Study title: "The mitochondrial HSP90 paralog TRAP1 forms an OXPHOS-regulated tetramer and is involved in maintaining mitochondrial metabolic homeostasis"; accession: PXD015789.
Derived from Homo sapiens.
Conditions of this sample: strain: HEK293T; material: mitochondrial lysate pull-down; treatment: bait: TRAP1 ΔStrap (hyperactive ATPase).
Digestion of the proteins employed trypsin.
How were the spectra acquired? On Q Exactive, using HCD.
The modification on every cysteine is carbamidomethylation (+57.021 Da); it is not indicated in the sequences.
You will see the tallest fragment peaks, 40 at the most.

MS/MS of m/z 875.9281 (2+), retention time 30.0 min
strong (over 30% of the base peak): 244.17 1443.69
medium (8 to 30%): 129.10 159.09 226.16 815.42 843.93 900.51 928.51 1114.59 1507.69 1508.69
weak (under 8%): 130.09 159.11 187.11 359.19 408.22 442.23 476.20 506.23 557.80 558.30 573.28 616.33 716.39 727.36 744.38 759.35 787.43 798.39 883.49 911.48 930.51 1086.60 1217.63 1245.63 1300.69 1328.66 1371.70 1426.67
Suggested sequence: RMNTLQAIWMM[Oxidation]DPK, probability 99%
Elemental formula: C75H123N21O21S3; Share of listed intensity explained: 91%; Protein match: Heat shock protein 75 kDa, mitochondrial (TRAP1, Q12931); Protein positions: 291-304; Protein's organism: Homo sapiens; Measured neutral mass: 1749.842 Da
Assigned peaks: [(244.17, "y2"), (359.19, "y3"), (506.23, "y4"), (616.33, "b5"), (744.38, "b6"), (815.42, "b7"), (408.22, "b7²⁺"), (928.51, "b8"), (1114.59, "b9"), (557.80, "b9²⁺"), (1245.63, "b10"), (1507.69, "b12"), (129.10, "y1-H2O"), (130.09, "y1-NH3"), (226.16, "y2-H2O"), (442.23, "y4-CH4SO"), (759.35, "y6-CH4SO"), (727.36, "b6-NH3"), (798.39, "b7-NH3"), (911.48, "b8-NH3"), (1328.66, "b11-CH4SO"), (1443.69, "b12-CH4SO"), (716.39, "a6"), (787.43, "a7"), (900.51, "a8"), (1086.60, "a9"), (1217.63, "a10"), (843.93, "parent-CH4SO²⁺"), (159.09, "imm(W)"), (558.30, "b9²⁺ 13C"), (1508.69, "b12 13C")]